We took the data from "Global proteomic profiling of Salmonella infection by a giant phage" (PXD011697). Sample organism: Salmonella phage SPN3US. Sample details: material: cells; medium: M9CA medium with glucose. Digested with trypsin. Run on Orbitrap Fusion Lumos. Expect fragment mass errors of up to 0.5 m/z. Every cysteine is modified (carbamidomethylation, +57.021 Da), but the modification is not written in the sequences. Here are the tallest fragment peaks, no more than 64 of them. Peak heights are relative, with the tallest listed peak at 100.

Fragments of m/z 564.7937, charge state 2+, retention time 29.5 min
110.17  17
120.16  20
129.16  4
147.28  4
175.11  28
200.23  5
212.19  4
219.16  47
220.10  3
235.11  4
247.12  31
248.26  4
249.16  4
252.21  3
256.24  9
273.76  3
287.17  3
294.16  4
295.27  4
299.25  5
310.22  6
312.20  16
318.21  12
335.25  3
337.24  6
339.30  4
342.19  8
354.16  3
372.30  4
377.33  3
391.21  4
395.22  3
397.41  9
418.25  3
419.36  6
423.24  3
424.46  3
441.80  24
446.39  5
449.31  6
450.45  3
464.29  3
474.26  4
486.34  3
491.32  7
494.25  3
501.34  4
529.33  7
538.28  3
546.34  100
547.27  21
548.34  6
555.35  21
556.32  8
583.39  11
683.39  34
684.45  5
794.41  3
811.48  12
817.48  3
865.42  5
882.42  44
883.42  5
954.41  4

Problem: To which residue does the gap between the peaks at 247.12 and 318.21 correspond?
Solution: The match is alanine (A): gap 71.09, residue mass 71.04.

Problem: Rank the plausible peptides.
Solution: FVAQHPHHR 0.99

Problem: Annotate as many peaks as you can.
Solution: y1 175.11, y2 312.20, y3 449.31, y4 546.34, y4^2+ 273.76, y5 683.39, y5^2+ 342.19, y6 811.48, y7 882.42, y7^2+ 441.80, y8^2+ 491.32, b2 247.12, b3 318.21, b4 446.39, b5 583.39, b7 817.48, b8 954.41, y2-H2O 294.16, y4-NH3 529.33, y6-NH3 794.41, y7-NH3 865.42, a2 219.16, a4 418.25, a5 555.35, H immonium 110.17, y4 iso1 547.27, y5 iso1 684.45, y7 iso1 883.42

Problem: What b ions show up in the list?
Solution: b2, b3, b4, b5, b7 and b8.